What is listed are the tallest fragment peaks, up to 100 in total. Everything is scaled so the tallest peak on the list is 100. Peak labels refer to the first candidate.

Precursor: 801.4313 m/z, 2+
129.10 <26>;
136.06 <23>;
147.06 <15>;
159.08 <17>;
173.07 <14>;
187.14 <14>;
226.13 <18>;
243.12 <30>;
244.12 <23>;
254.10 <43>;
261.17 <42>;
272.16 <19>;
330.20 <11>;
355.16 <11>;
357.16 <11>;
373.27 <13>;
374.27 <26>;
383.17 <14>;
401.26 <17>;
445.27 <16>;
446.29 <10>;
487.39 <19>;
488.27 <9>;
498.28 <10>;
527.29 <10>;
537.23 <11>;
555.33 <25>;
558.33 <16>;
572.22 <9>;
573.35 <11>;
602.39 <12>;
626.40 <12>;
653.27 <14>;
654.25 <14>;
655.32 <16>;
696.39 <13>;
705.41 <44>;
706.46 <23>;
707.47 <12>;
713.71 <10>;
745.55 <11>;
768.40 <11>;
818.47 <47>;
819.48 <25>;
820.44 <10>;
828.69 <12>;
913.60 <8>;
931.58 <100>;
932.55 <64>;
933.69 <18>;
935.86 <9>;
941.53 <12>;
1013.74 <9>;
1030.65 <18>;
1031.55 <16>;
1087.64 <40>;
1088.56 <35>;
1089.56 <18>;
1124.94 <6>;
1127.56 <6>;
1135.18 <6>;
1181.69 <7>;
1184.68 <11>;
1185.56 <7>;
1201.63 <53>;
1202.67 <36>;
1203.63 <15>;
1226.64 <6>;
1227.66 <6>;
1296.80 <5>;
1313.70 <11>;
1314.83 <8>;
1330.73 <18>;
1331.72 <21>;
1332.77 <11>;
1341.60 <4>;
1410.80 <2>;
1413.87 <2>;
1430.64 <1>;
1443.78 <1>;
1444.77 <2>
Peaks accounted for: 147.06 = y1 +K, 261.17 = y2 +N, 374.27 = y3 +I, 487.39 = y4 +L, 602.39 = y5 +D, 705.41 = y6 +C, 818.47 = y7 +L, 931.58 = y8 +L, 1030.65 = y9 +V, 1087.64 = y10 +G, 1201.63 = y11 +N, 1330.73 = y12 +E, 1443.78 = y13 +L, 159.08 = b2 +AS, 272.16 = b3 +L, 401.26 = b4 +E, 572.22 = b6 +NG, 1341.60 = b13, 129.10 = y1-H2O, 243.12 = y2-H2O, 1184.68 = y11-NH3, 254.10 = b3-H2O, 383.17 = b4-H2O, 498.28 = b5-NH3, 555.33 = b6-NH3, 653.27 = b7-H2O, 373.27 = a4, 1313.70 = y12-NH3 or a13, 706.46 = y6 isotope, 819.48 = y7 isotope, 932.55 = y8 isotope, 1088.56 = y10 isotope, 1185.56 = y11-NH3 isotope, 1202.67 = y11 isotope
Best hit: ASLENGVLLCDLINK - 0.99
Explained intensity: 63%; Backbone bonds with an ion: 13 of 14; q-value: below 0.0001; From protein: LIM domain only 7 (Lmo7, A0AAQ4VMW3); Location: 37-51; Taxon: Mus musculus; Observed mass: 1600.848 Da

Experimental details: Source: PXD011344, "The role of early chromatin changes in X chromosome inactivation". Sample from Mus musculus. The sample: strain: TX1072 female embryonic stem cell line or derived clone; material: embryonic stem cell nuclear extract; extract: anti-FLAG immunoprecipitation, on-bead digest. Proteolytic enzyme: trypsin. Peptides were fragmented with HCD and the spectra were recorded on Orbitrap Fusion. Fragment m/z values are accurate only to about 0.5.